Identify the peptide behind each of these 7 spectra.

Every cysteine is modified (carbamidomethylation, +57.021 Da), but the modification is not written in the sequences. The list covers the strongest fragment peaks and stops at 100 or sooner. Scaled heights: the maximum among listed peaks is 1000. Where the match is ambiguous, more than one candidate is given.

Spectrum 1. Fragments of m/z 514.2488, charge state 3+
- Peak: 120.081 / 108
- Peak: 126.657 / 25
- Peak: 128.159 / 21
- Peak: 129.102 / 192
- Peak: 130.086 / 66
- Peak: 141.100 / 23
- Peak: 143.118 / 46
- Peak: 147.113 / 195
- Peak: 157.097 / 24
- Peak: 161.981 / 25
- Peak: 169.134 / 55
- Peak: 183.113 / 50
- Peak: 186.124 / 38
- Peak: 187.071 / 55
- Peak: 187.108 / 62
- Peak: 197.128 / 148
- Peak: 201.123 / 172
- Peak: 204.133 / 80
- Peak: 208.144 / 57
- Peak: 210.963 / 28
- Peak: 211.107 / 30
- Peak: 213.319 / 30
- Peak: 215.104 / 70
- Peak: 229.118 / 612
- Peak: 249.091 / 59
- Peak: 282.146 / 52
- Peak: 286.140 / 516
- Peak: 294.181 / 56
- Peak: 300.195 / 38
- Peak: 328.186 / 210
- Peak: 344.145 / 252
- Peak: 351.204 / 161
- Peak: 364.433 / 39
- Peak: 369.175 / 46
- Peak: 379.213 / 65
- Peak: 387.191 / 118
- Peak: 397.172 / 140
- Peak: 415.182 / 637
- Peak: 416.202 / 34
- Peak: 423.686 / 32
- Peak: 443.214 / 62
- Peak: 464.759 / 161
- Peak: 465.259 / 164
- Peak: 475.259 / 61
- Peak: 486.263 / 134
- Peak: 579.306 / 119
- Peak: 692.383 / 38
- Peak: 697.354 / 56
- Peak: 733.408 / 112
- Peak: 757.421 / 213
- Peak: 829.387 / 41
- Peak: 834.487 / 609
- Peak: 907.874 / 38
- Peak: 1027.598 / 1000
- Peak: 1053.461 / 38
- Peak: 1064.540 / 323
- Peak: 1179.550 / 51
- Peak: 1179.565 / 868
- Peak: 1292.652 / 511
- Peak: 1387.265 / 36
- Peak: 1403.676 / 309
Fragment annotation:
imm(F): 120.081
y(1)-H2O: 129.102
y(1)-NH3: 130.086
y(1): 147.113
y(2)-H2O: 186.124
y(2)-NH3: 187.108
y(2): 204.133
b(2): 249.091
int. LDD: 344.145
y(3): 351.204
y(8)++: 475.259
y(12)++: 697.354
y(7): 834.487
y(9): 1064.540
y(10): 1179.565
y(11): 1292.652
Putative peptide: M(+15.99)TLDDDVRVEFGK, probability 99%
Calculated mass: 1539.7239 Da
Intensity explained: 38%
From protein: Armadillo repeat-containing protein 6 homolog isoform X1 (LOC113499232, A0A7E5W454)
Neutral mass: 1539.725 Da

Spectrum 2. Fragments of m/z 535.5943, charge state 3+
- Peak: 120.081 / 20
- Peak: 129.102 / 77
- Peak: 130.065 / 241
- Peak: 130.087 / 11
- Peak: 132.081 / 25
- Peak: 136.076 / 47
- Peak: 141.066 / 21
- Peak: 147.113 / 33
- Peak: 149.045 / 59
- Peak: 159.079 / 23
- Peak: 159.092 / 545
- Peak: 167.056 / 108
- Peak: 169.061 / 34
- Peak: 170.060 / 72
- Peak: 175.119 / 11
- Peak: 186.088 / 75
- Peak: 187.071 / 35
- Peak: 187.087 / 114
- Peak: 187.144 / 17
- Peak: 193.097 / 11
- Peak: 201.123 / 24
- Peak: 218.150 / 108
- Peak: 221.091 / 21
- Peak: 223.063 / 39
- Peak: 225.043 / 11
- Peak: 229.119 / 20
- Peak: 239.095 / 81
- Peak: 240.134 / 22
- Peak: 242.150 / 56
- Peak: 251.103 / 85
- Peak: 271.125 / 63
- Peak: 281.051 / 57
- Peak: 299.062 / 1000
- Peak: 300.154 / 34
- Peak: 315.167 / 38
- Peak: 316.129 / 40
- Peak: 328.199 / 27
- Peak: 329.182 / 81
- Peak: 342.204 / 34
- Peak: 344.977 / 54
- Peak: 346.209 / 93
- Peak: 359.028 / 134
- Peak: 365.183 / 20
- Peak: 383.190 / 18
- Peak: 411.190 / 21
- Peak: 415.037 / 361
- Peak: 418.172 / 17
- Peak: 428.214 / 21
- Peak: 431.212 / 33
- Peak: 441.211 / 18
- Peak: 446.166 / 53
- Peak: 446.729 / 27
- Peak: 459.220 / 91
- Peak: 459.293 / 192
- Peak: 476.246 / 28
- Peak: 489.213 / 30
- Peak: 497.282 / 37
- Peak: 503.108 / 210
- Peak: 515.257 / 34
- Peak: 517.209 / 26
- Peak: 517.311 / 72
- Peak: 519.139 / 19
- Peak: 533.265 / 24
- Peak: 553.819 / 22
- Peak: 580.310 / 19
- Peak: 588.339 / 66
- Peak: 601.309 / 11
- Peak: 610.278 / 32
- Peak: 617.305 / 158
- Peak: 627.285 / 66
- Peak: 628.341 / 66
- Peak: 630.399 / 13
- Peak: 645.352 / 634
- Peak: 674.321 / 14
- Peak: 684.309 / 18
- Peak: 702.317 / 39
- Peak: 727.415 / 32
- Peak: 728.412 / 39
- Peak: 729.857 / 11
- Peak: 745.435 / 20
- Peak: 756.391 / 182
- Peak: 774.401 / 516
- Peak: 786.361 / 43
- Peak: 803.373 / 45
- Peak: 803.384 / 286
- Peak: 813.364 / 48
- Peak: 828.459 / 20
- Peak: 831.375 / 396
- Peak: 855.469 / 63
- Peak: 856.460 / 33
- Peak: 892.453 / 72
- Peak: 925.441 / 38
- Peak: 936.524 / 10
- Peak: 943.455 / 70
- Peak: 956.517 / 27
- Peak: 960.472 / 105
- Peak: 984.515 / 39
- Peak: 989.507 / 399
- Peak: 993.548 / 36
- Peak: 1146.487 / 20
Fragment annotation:
y(1)-H2O: 129.102
y(1)-NH3: 130.087
y(1): 147.113
imm(W): 159.092
y(2)-NH3: 201.123
y(2): 218.150
int. GEL: 300.154
b(3): 315.167
y(3)-H2O: 328.199
y(3)-NH3: 329.182
y(3): 346.209
int. GELQ: 428.214
b(5)-H2O: 441.211
int. DSGW: 446.166
b(5): 459.220
y(4): 459.293
y(5): 588.339
b(6)-H2O: 627.285
y(6): 645.352
y(7)-H2O: 756.391
y(7): 774.401
a(7): 803.384
b(7)-H2O: 813.364
b(7): 831.375
y(8)-NH3: 943.455
y(8): 960.472
b(10): 1146.487
Putative peptide: KADSGWWEGELQAK, probability 99%
Calculated mass: 1603.7631 Da
Intensity explained: 44%
Neutral mass: 1603.761 Da

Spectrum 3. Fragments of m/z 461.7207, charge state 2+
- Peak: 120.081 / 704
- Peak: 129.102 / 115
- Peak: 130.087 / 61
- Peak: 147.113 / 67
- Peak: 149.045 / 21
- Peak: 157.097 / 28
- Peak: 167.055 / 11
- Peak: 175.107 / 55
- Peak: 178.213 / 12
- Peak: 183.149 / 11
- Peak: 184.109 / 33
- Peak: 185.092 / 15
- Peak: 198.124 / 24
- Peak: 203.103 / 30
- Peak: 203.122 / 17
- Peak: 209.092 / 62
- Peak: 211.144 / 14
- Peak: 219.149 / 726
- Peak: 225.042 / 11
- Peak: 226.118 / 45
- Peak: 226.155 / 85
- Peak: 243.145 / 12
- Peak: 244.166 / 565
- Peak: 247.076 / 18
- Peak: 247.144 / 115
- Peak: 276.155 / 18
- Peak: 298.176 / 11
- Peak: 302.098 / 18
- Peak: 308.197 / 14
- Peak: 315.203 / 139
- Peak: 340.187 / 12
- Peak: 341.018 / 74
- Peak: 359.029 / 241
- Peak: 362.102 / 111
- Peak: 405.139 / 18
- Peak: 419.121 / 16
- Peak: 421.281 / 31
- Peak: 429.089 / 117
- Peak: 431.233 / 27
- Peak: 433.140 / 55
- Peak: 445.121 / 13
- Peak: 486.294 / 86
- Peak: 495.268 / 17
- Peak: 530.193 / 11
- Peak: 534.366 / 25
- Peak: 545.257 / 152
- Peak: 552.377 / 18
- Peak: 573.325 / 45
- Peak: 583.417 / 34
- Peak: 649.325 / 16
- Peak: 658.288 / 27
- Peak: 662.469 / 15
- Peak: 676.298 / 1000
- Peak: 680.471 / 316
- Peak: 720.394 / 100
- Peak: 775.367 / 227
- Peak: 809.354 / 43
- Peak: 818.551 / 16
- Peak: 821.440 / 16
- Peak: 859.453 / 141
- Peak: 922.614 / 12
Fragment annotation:
imm(F): 120.081
y(1)-H2O: 129.102
y(1)-NH3: 130.087
y(1): 147.113
a(2): 219.149
y(2)-H2O: 226.155
y(2): 244.166
int. MD: 247.076
b(2): 247.144
y(3)-NH3: 298.176
int. DDA: 302.098
y(3): 315.203
int. MDD: 362.102
int. MDDA: 433.140
y(5): 545.257
y(6)-H2O: 658.288
y(6): 676.298
y(7): 775.367
Putative peptide: FVMDDAPK, probability 99%
Calculated mass: 921.4266 Da
Intensity explained: 69%
From protein: Selenoprotein M (LOC113504487, A0A7E5WPJ3)
Neutral mass: 921.427 Da

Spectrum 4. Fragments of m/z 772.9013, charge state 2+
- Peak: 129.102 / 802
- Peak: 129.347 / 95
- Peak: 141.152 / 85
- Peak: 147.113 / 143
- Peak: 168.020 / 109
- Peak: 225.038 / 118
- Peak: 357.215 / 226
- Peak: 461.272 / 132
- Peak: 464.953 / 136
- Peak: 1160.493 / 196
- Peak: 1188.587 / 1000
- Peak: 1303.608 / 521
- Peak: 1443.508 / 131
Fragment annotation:
y(1)-H2O: 129.102
y(1): 147.113
b(3): 357.215
y(4): 461.272
y(10): 1188.587
y(11): 1303.608
Putative peptide: KIDPTDDWLNSIK, probability 90%
Calculated mass: 1543.7882 Da
Intensity explained: 76%
Neutral mass: 1543.788 Da

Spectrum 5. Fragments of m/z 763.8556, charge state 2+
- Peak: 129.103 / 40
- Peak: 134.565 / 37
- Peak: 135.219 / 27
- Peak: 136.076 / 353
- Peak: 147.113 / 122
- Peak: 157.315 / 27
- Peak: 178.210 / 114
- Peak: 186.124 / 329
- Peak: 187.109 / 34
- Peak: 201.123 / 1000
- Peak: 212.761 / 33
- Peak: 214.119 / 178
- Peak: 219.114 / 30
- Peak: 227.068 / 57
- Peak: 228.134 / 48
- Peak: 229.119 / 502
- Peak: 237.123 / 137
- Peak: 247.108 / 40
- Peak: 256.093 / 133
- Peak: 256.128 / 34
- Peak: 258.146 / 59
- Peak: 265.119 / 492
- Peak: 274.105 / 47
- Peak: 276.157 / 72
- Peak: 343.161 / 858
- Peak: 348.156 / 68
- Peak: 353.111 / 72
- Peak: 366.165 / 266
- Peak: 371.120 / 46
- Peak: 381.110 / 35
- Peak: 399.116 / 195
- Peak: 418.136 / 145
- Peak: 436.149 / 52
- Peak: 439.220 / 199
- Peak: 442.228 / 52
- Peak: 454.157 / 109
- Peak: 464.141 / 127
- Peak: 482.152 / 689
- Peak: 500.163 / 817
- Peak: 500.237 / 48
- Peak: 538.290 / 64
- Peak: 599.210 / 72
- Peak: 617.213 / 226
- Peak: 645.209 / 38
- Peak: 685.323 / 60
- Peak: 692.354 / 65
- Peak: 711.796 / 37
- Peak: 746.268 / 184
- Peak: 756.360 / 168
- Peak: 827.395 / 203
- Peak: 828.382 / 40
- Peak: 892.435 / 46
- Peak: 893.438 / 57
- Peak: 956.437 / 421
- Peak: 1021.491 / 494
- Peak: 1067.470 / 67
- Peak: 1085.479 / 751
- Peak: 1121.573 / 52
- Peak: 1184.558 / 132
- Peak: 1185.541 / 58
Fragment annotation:
y(1)-H2O: 129.103
imm(Y): 136.076
y(1): 147.113
int. NV-CO: 186.124
a(2): 201.123
int. NV: 214.119
int. IN: 228.134
b(2): 229.119
y(2)-H2O: 258.146
y(2): 276.157
b(3): 343.161
y(3): 439.220
b(4): 442.228
y(4): 538.290
y(5): 685.323
y(6): 756.360
y(7): 827.395
y(8): 956.437
y(9)-CH4SO: 1021.491
y(9)-H2O: 1067.470
y(9): 1085.479
y(10): 1184.558
Putative peptide: DINVEEAAM(+15.99)VYEK, probability 99%
Calculated mass: 1525.6970 Da
Intensity explained: 56%
From protein: Isochorismatase domain-containing protein 1-like isoform X1 (LOC113504084, A0A7E5WNS2)
Neutral mass: 1525.697 Da

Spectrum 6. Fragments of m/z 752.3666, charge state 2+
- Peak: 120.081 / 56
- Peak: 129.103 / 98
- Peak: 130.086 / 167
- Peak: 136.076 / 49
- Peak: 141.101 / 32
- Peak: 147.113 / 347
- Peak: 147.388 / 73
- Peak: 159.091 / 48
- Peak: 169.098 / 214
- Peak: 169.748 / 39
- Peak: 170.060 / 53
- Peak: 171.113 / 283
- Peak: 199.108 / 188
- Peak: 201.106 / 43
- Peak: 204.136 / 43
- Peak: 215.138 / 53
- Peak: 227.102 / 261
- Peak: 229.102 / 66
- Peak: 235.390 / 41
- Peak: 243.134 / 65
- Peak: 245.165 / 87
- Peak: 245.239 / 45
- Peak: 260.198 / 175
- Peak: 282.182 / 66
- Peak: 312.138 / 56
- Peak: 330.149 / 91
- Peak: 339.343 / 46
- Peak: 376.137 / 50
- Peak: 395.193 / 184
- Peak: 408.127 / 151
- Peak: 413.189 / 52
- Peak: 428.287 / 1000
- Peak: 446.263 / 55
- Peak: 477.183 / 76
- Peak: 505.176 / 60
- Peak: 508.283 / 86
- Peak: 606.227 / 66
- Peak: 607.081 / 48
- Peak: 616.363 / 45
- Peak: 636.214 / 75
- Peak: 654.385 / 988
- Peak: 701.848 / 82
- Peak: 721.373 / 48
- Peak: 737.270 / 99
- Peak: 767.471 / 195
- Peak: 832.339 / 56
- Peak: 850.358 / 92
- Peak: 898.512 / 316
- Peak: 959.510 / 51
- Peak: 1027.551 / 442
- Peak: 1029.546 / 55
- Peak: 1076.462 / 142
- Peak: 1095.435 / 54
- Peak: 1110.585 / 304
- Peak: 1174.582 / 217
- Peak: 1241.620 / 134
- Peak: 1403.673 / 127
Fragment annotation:
y(1)-H2O: 129.103
y(1)-NH3: 130.086
int. PA-CO: 141.101
y(1): 147.113
int. PA: 169.098
a(2): 171.113
b(2): 199.108
int. PM-CO: 201.106
int. PE: 227.102
int. PM: 229.102
y(2): 260.198
int. PAI: 282.182
b(3)-H2O: 312.138
b(3): 330.149
int. PMM(+15.99): 376.137
int. PEPA: 395.193
int. MM(+15.99)E: 408.127
b(4)-CH4SO: 413.189
y(4): 428.287
b(4): 477.183
b(5): 606.227
y(6): 654.385
y(12)++: 701.848
b(6): 737.270
y(7): 767.471
b(7)-H2O: 832.339
b(7): 850.358
y(8): 898.512
y(9): 1027.551
b(9): 1076.462
y(10)-CH4SO: 1110.585
y(10): 1174.582
Putative peptide: TPMM(+15.99)EMLPEPAIK, probability 99%
Calculated mass: 1502.7183 Da
Intensity explained: 81%
From protein: 3-hydroxyacyl-CoA dehydrogenase type-2 (LOC113494026, A0A7E5VID2)
Neutral mass: 1502.719 Da

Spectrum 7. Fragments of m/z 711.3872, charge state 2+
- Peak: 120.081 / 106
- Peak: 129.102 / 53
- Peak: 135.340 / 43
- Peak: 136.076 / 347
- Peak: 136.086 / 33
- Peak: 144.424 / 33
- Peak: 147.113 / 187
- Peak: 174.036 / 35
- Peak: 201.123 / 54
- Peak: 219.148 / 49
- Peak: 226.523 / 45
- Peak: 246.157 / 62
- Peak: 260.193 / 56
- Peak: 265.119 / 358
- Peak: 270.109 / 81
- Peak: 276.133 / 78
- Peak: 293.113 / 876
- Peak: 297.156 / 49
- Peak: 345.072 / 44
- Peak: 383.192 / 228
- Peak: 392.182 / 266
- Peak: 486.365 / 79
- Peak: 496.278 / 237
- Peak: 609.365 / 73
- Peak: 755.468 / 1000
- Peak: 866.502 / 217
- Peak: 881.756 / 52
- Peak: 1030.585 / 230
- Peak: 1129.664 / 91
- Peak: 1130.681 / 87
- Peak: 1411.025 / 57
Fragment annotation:
imm(F): 120.081
y(1)-H2O: 129.102
imm(Y): 136.076
y(1): 147.113
y(2): 260.193
a(2): 265.119
int. PGD: 270.109
int. FQ: 276.133
b(2): 293.113
int. PGDI: 383.192
b(3): 392.182
y(4): 486.365
int. PGDII: 496.278
y(7): 755.468
y(8)-NH3: 866.502
y(9): 1030.585
y(10): 1129.664
Putative peptide: YEVFQPGDIIIK, probability 99%
Calculated mass: 1420.7602 Da
Intensity explained: 86%
Neutral mass: 1420.760 Da

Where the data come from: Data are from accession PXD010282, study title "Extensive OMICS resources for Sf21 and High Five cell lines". Species listed for the study: Spodoptera frugiperda and Trichoplusia ni. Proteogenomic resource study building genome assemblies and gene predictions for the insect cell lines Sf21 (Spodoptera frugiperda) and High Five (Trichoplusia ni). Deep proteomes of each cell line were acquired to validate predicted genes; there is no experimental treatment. The peptides result from digestion with trypsin. Fragment peaks have been charge-reduced to 1+ wherever their charge could be determined.